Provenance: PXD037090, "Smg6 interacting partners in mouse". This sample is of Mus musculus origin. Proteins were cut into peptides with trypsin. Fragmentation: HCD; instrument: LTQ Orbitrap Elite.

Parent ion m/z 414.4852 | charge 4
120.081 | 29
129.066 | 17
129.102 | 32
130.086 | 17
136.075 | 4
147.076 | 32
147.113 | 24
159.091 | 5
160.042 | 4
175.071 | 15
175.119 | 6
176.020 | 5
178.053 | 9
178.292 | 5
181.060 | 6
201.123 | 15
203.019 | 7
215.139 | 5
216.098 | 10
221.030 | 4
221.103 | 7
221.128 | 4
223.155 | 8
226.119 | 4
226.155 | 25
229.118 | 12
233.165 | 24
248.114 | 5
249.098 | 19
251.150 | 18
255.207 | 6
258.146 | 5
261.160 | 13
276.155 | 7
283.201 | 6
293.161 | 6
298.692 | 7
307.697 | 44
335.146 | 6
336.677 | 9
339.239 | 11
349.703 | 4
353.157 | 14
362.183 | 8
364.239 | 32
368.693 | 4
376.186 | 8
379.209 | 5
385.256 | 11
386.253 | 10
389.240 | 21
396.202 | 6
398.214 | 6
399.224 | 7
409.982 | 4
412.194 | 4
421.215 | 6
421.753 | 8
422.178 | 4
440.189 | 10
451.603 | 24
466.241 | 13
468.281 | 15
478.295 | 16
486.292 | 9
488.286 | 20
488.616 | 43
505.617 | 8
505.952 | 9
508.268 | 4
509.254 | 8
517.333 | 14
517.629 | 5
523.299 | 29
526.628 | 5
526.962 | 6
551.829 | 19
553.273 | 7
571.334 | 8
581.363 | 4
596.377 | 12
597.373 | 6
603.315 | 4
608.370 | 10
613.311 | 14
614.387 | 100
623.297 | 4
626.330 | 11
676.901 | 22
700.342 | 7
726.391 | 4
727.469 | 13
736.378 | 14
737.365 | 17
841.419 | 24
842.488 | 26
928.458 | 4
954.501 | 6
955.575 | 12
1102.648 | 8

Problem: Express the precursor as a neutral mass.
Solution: Neutral mass = 4 × (m/z − 1.00728) = 1653.912 Da.

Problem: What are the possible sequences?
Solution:
- SSQHLFLDLPKLEK | firm

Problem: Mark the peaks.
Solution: 120.081 [immonium F]; 129.102 [y1-H2O]; 130.086 [y1-NH3]; 147.076 [a2]; 147.113 [y1]; 175.071 [b2]; 201.123 [LD-CO internal]; 216.098 [SQ internal]; 223.155 [HL-CO internal]; 226.155 [PK internal]; 229.118 [LD internal]; 233.165 [LF-CO internal]; 251.150 [HL internal]; 258.146 [y2-H2O]; 261.160 [LF internal]; 276.155 [y2]; 298.692 [y5-H2O++]; 307.697 [y5++]; 335.146 [SQH-H2O internal]; 339.239 [LPK internal]; 353.157 [SQH internal]; 364.239 [y6++]; 376.186 [FLD internal]; 379.209 [QHL internal]; 389.240 [y3]; 398.214 [b7-H2O++]; 409.982 [precursor-H2O++++]; 412.194 [a4]; 421.753 [y7++]; 422.178 [b4-H2O]; 440.189 [b4]; 451.603 [y11+++]; 466.241 [SQHL internal]; 468.281 [PKLE internal]; 478.295 [y8++]; 517.333 [y4]; 523.299 [y13+++]; 551.829 [y9++]; 553.273 [b5]; 596.377 [y5-H2O]; 608.370 [y10++]; 614.387 [y5]; 676.901 [y11++]; 700.342 [b6]; 727.469 [y6]; 928.458 [b8]; 955.575 [y8]; 1102.648 [y9]